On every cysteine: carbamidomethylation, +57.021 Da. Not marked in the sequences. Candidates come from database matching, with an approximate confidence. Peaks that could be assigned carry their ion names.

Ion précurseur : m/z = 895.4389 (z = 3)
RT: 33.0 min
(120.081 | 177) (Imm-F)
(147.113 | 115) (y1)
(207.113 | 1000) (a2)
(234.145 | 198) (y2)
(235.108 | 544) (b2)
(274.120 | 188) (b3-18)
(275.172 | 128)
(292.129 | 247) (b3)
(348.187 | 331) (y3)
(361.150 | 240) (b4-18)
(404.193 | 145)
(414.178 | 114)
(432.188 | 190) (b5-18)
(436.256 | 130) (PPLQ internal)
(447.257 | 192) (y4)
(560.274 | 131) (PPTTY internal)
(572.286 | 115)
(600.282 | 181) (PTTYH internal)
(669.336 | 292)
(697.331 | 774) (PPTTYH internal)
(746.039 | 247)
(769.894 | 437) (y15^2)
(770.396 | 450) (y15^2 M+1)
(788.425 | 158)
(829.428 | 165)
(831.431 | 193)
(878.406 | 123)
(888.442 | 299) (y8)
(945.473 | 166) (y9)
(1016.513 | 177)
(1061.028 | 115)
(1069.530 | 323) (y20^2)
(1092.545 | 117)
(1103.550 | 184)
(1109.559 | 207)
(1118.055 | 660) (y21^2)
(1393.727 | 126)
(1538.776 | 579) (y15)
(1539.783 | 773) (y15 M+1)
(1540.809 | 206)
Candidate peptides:
* SFGSAPPTTYHPPLQSAGPSEQVNSK: confident, 99%
Calculated mass: 2683.2878 Da | Precursor mass error: +2.6 ppm | Explained intensity: 75% | Protein's organism: Homo sapiens | Order not shown by the fragments: S1-F2, S4-A5, P7-H11, P12-A17, P19-Q22

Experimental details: The analysed material came from Homo sapiens. Fragmentation: HCD.